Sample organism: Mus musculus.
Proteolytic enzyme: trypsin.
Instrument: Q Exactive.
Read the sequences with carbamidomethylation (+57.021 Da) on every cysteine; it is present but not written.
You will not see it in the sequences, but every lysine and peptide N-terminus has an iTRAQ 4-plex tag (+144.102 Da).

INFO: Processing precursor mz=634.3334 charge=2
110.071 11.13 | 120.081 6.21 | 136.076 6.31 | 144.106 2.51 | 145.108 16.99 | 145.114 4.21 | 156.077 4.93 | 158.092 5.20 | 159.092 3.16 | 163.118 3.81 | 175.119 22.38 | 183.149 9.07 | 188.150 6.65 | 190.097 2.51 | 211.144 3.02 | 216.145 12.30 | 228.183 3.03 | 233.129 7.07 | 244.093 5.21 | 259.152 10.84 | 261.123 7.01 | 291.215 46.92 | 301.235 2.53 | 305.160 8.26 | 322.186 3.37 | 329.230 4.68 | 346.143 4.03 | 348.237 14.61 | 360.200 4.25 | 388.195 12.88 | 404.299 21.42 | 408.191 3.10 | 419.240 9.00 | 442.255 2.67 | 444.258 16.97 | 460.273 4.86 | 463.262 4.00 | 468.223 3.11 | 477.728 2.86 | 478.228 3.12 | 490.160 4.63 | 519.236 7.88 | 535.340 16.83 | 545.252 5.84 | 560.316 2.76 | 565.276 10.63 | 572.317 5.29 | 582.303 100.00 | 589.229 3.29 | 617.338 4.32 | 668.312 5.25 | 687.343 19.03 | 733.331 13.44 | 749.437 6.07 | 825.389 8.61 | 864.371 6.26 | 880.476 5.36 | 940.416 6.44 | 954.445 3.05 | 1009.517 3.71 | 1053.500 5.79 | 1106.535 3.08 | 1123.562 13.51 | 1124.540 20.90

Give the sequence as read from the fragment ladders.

The precursor ion at m/z 634.3334 carries charge 2+, so its neutral mass is 1266.652 Da.

The y ladder begins at 19.018 (water plus a proton) and is read from the C-terminus:
y1 291.215: +272.197 = K(+144.10)
y2 404.299: +113.084 = L/I
y3 535.340: +131.041 = M
y5 749.437: +214.097 = perhaps D + V (order unknown)
y6 880.476: +131.039 = M
y7 1009.517: +129.041 = E
Spacing between the final y ion and MH+: 258.14 = N with the terminal +144.10

b ladder as read from the N-terminus, with a proton (1.007) as the base:
b1 259.152: +258.145 = N with the terminal +144.10
b2 388.195: +129.043 = E
b3 519.236: +131.041 = M
b5 733.331: +214.095 = perhaps D + V (order unknown)
b6 864.371: +131.040 = M
Interval from the last b ion to the full peptide (MH+ less H2O): 385.28 = perhaps K(+144.10) + L/I (order unknown)

Result: NEM<214.095>MLK, incomplete where a mass is shown. Any L could be I.

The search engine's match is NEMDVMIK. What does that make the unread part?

214.095 Da is DV, whose residues add up to 214.095.
Calculated mass 1266.656 Da; observed 1266.652 Da.

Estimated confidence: 99%
Interpreted peaks: 291.215: y1, 404.299: y2, 145.108: tag ion, 535.340: y3, 733.331: b5, 388.195: b2, 259.152: b1, 519.236: b3, 864.371: b6, 749.437: y5, 880.476: y6, 360.200: a2, 346.143: int(MDV), 1009.517: y7